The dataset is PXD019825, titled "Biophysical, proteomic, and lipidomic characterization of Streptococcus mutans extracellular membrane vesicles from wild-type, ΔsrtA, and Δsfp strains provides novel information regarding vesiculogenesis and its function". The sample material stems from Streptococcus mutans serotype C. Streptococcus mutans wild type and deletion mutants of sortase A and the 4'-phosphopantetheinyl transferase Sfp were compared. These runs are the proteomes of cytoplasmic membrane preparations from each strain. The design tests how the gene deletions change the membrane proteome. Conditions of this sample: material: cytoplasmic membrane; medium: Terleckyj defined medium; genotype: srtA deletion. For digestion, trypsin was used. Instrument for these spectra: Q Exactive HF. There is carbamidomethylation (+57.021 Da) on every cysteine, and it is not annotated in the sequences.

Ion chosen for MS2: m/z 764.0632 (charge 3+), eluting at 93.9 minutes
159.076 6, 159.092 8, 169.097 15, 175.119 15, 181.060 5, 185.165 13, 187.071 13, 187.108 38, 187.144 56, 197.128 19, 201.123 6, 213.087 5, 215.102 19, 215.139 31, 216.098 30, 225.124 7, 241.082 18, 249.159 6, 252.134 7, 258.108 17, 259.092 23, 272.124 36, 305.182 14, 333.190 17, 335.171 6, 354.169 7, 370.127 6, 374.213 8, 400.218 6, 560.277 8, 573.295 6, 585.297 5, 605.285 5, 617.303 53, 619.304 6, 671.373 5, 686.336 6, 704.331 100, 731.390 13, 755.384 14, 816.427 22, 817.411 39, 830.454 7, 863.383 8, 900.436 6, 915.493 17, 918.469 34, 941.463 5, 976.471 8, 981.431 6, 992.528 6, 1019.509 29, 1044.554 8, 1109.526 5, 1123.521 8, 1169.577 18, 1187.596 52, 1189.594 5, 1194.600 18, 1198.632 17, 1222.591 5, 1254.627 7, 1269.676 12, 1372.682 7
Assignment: DVGLGYVTLGQPATTLSGGEAQR 99%
Modifications: none
Chemical formula: C98H160N28O35
Precursor error: +3.4 ppm
Share of listed intensity explained: 63%
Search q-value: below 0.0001
From protein: UvrABC system protein A (uvrA, P72481)
Residues: 815-837
Taxon: Streptococcus mutans
Precursor neutral mass: 2289.168 Da
Residues the ladder does not order: D1-V2, L4-Y6, V7-L9, G10-Q11, P12-A13, A21-Q22
Identified fragments: 159.076 (internal-GE-CO); 169.097 (internal-PA); 175.119 (y1); 187.071 (internal-GE); 187.108 (a2); 187.144 (internal-TL-CO); 197.128 (internal-TL-H2O); 201.123 (internal-VT); 215.102 (b2); 215.139 (internal-TL); 252.134 (y4^2); 258.108 (internal-GEA); 272.124 (b3); 374.213 (y3); 400.218 (internal-TLGQ); 560.277 (y5); 585.297 (y12-H2O^2); 605.285 (b6); 617.303 (y6); 704.331 (y7); 817.411 (y8); 918.469 (y9); 1019.509 (y10); 1169.577 (y12-H2O); 1187.596 (y12); 1254.627 (b13-NH3); 1372.682 (y14)